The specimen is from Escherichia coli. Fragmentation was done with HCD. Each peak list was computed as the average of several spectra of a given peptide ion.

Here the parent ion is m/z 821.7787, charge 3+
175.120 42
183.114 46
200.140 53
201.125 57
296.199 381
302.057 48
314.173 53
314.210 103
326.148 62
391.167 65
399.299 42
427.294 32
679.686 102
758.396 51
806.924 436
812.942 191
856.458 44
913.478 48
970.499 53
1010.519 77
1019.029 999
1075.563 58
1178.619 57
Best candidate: VTIIPNNVPPHRPQPEANSVQR
ID confidence: high, 90%
PTMs: none
Molecular formula: C107H175N35O32
Monoisotopic mass: 2462.3142 Da
Bonds covered: 9 of 21
Order not shown by the fragments: V1-T2, P10-Q21
Labelled peaks: y1 175.120 | b2-18 183.114 | b2 201.125 | b3-18 296.199 | b3 314.210 | internal PNN 326.148 | a4 399.299 | b4 427.294 | y13^2 758.396 | y14^2 806.924 | y15^2 856.458 | y16^2 913.478 | y17^2 970.499 | y18^2 1019.029 | y19^2 1075.563